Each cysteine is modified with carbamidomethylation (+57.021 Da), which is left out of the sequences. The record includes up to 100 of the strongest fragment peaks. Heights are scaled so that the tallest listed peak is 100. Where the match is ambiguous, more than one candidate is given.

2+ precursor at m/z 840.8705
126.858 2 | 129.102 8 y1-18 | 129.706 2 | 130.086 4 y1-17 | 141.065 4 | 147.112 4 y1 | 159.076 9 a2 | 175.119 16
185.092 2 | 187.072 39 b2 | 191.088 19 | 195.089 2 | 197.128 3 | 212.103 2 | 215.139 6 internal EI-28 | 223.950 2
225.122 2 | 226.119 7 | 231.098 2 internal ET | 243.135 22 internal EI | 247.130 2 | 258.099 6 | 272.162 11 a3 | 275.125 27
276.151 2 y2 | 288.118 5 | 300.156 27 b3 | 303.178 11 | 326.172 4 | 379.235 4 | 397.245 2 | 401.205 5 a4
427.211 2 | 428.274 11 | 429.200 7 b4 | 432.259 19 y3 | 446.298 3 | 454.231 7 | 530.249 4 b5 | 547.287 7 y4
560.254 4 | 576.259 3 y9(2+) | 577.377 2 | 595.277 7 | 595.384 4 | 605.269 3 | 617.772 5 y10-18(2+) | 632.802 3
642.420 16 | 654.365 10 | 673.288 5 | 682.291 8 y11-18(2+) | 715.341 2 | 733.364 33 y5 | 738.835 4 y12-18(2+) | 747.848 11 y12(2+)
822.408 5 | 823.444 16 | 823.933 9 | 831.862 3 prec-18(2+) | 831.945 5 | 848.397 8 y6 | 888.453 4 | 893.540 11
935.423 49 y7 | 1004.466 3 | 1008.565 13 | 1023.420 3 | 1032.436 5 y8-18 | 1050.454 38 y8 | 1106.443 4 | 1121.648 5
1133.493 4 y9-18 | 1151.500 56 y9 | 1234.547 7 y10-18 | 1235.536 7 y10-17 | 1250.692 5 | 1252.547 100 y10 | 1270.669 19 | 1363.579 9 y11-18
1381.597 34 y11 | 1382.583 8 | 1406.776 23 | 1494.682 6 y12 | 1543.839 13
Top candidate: GEIETTDSDWDREK [0.99]
PTMs: none
Theoretical neutral mass: 1679.7275 Da
Precursor error: -0.6 ppm
Intensity explained: 62%
Bonds covered: 12 of 13
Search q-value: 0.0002
Protein: Chaperonin GroEL (groL2, A0ABY3Z609)
Protein positions: 351-364
Precursor neutral mass: 1679.726 Da

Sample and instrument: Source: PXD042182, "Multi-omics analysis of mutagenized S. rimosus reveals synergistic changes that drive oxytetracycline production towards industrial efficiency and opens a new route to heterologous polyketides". Taxon: Streptomyces rimosus subsp. rimosus. Enzyme: trypsin. Run on Q Exactive HF. Fragment peaks have been charge-reduced to 1+ wherever their charge could be determined.